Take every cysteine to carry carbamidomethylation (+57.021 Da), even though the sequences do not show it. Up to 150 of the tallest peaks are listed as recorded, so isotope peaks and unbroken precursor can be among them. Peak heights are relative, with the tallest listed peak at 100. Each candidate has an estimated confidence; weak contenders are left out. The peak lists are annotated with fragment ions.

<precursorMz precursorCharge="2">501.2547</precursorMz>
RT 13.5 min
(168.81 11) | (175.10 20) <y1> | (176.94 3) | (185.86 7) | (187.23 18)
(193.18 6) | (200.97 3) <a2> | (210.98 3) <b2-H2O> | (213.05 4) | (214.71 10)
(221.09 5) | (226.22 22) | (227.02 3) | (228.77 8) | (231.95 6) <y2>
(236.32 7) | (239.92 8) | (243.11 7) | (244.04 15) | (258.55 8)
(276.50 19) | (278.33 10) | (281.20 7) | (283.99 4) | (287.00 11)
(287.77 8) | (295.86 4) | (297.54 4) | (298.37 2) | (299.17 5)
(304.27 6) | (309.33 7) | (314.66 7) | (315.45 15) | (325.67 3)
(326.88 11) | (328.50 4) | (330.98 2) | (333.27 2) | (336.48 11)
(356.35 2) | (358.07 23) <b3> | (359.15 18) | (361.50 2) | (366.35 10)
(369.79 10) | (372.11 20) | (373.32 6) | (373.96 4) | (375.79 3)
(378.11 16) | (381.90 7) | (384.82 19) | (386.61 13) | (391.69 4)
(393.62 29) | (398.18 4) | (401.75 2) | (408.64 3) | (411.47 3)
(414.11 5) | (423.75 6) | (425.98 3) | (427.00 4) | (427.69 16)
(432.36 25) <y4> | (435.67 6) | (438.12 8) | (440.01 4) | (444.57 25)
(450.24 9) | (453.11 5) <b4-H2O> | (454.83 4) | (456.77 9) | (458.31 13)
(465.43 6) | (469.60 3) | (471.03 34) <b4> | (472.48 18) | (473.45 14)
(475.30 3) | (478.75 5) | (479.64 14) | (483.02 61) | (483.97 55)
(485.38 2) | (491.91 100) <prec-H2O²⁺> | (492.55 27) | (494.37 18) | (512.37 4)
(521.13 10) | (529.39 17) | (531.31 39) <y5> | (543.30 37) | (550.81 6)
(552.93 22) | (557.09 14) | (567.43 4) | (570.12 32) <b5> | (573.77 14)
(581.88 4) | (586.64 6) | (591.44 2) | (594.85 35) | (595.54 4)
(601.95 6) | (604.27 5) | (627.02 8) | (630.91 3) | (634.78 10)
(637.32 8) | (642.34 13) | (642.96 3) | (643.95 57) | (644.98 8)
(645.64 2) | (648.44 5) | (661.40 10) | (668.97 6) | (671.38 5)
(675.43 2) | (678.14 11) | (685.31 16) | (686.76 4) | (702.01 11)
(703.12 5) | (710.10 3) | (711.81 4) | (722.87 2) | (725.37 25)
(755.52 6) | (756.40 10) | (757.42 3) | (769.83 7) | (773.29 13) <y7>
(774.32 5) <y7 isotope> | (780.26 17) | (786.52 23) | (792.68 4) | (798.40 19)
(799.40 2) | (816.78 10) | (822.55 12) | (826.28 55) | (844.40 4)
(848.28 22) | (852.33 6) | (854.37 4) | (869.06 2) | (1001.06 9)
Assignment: NNELVAEGR
Confidence: 99%
Other candidates: nothing close
PTMs: none
Elemental formula: C40H68N14O16
Error: +1.1 ppm
Matched intensity: 18%
Backbone bonds with an ion: 6 of 8
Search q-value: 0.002
Neutral mass: 1000.495 Da
Stretches of unproven order: A6-E7

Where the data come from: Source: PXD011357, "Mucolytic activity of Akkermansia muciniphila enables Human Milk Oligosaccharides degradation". Species: Akkermansia muciniphila ATCC BAA-835. Experimental condition: strain: Muc T (ATCC BAA-835); material: cells; genotype: wild type; medium: basal medium with 0.5% purified mucin; time: 15 h. The protein sample was treated with trypsin for digestion. Spectra were recorded on LTQ Orbitrap using CID fragmentation. The fragment scans are low resolution (about ±0.5 m/z).